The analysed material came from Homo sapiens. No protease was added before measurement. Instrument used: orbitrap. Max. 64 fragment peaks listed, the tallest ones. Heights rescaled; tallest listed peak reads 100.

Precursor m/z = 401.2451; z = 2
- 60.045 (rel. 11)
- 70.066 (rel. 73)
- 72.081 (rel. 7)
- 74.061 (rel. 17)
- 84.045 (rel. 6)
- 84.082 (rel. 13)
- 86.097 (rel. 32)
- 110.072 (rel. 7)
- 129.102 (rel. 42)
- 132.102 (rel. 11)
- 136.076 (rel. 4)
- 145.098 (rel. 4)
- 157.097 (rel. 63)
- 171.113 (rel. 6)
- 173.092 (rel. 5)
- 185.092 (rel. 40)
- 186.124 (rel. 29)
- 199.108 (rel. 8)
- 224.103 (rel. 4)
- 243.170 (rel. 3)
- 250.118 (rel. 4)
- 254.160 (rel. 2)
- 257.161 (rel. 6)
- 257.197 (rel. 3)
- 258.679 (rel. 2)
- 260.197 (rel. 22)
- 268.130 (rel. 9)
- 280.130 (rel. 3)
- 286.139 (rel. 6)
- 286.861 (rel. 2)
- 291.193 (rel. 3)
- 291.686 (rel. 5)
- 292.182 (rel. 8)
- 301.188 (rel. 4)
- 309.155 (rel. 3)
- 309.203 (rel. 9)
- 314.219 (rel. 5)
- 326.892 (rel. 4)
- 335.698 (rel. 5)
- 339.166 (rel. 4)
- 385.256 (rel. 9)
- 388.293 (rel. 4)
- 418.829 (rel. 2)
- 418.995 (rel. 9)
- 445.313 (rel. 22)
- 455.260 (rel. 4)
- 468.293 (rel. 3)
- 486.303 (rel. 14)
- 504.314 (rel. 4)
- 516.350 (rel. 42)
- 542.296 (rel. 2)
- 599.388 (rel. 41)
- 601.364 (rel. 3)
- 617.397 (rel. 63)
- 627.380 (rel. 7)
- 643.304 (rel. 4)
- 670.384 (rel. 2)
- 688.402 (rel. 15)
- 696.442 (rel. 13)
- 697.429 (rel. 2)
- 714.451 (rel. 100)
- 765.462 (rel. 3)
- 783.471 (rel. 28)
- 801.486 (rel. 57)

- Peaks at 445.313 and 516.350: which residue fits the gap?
  The gap equals 71.037 and corresponds to alanine (A), which has a residue mass of 71.037.

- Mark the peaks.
  60.05 is a1, 70.07 is imm P, 74.06 is imm T, 84.08 is imm K-NH3, 86.10 is imm L/I, 132.10 is y1, 145.10 is internal TA-CO, 157.10 is a2, 171.11 is internal PT-CO, 173.09 is internal TA, 185.09 is b2, 186.12 is internal GK, 199.11 is internal PT, 243.17 is y2-NH3, 257.16 is internal AGK, 257.20 is internal KK, 258.68 is y5^2, 260.20 is y2, 268.13 is b3-H2O, 286.14 is b3, 309.20 is y6^2, 314.22 is internal GKK, 335.70 is b7^2, 339.17 is b4-H2O, 385.26 is internal AGKK, 388.29 is y3, 445.31 is y4, 455.26 is internal PTAGK, 516.35 is y5, 542.30 is b6, 599.39 is y6-H2O, 617.40 is y6, 670.38 is b7, 696.44 is y7-H2O, 697.43 is y7-NH3, 714.45 is y7, 801.49 is precursor

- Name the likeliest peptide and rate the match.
  SPTAGKKL
Posterior probability: 99%